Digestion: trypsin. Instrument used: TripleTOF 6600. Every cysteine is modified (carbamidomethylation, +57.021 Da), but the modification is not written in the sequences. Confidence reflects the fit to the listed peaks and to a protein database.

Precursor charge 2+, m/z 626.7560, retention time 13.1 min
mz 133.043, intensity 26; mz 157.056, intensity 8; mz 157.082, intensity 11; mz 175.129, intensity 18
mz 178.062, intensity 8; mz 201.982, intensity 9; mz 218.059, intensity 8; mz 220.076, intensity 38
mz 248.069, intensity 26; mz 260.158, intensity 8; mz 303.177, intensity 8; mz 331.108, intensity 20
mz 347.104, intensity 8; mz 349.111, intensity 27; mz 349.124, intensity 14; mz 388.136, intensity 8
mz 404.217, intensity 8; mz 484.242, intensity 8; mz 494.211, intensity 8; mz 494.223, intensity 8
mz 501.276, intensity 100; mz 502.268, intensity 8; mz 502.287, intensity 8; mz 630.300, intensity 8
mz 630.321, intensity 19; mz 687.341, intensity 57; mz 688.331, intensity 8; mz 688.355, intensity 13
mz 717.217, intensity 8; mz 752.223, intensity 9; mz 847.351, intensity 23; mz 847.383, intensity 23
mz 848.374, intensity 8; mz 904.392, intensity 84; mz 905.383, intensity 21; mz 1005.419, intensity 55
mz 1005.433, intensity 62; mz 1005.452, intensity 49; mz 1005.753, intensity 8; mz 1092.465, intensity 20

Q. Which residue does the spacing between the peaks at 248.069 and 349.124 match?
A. The interval measures 101.055 and matches threonine (T), residue mass 101.048.

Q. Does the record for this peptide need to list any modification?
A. No reportable modification.

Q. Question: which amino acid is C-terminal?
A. Arginine (R)

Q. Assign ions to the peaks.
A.
| m/z | ion |
|---|---|
| 303.18 | y2 +QR |
| 404.22 | y3 +T |
| 501.28 | y4 +P |
| 630.32 | y5 +E |
| 687.34 | y6 +G |
| 847.38 | y7 +C |
| 904.39 | y8 +G |
| 1005.43 | y9 +T |
| 1092.47 | y10 +S |
| 248.07 | b2 +CS |
| 349.12 | b3 +T |
| 752.22 | b7 |
| 484.24 | y4-NH3 |
| 494.22 | y9-H2O^2+ |
| 331.11 | b3-H2O |
| 388.14 | b4-H2O |
| 133.04 | a1 |
| 220.08 | a2 |
| 218.06 | internal GC |
| 347.10 | internal CGE |
| 502.29 | y4 iso1 |
| 688.36 | y6 iso1 |
| 848.37 | y7 iso1 |
| 905.38 | y8 iso1 |

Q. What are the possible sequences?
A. CSTGCGEPTQR - near certain

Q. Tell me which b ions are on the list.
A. b2, b3 and b7.

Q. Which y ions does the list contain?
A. y2, y3, y4, y5, y6, y7, y8, y9 and y10.

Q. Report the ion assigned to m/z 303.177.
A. m/z 303.177 represents y2, namely the last 2 residues (QR), charge 1+.

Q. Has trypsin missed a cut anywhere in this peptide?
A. No missed sites.